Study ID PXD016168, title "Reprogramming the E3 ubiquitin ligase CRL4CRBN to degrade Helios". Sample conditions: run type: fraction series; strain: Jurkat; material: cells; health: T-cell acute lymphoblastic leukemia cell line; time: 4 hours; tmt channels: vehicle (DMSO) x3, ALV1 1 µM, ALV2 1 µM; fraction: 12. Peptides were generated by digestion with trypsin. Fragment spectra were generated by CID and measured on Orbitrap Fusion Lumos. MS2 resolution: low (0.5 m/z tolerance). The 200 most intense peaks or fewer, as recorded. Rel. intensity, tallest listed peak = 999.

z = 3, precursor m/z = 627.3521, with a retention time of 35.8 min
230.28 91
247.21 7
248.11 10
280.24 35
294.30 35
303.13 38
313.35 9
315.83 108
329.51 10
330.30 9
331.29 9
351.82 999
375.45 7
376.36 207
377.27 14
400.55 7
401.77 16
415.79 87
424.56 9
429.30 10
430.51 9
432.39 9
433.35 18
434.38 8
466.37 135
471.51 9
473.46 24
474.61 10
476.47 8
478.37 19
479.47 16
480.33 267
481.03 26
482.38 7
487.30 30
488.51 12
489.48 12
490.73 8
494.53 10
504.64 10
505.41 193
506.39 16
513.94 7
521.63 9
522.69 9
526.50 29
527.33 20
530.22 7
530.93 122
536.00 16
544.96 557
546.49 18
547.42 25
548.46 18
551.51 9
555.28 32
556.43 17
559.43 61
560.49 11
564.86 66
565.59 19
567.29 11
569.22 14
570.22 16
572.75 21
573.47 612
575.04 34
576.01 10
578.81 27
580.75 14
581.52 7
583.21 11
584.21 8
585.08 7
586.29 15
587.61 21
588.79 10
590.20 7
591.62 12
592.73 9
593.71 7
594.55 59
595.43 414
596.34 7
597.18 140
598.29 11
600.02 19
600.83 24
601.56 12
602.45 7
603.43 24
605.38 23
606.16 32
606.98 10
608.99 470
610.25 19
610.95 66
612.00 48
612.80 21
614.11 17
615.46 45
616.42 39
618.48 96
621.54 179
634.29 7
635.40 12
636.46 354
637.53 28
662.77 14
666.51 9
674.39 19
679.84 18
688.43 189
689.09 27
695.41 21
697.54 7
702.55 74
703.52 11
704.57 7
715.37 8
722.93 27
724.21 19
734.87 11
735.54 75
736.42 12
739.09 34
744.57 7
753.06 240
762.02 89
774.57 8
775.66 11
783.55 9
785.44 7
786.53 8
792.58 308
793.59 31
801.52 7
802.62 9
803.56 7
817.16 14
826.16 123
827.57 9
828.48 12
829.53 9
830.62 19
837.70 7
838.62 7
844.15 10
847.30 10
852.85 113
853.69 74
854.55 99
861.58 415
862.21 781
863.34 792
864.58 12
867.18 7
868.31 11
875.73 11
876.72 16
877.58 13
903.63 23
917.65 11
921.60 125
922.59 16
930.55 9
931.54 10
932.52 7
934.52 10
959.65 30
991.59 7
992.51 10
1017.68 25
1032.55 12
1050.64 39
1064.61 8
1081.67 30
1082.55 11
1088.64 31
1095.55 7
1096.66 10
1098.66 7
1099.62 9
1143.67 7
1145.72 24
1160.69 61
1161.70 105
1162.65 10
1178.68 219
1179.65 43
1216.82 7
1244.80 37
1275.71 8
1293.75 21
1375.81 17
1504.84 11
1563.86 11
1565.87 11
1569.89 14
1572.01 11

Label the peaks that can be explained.
y(1)	376.36
y(2)	505.41
y(3)	636.46
y(4)	735.54
y(5)	792.58
y(6)	921.60
y(7)	1050.64
y(8)	1178.68
y(9)	1293.75
b(1)	587.61
b(1)++	294.30
b(2)	702.55
b(2)++	351.82
b(3)++	415.79
b(4)	959.65
b(4)++	480.33
b(5)	1088.64
b(5)++	544.96
b(6)	1145.72
b(6)++	573.47
b(7)	1244.80
b(8)++	688.43
b(9)++	753.06
y(2)-H2O	487.30
y(3)-H2O	618.48
y(8)-H2O	1160.69
y(8)-NH3	1161.70
a(1)	559.43
precursor-H2O+++	621.54
y(1) 13C	377.27
y(2) 13C	506.39
b(1) 13C	588.79
y(3) 13C	637.53
b(2) 13C	703.52
y(4) 13C	736.42
y(5) 13C	793.59
y(6) 13C	922.59
y(8)-NH3 13C	1162.65
y(8) 13C	1179.65

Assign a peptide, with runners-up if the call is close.
(+229.16)-K(+229.16)DQEEGVMEK(+229.16), very strong, 99%

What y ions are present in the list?
y1, y2, y3, y4, y5, y6, y7, y8 and y9.

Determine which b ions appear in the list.
b1, b2, b3, b4, b5, b6, b7, b8 and b9.

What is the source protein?
Metal cation symporter ZIP14 (SLC39A14, Q15043), residues 267 to 276.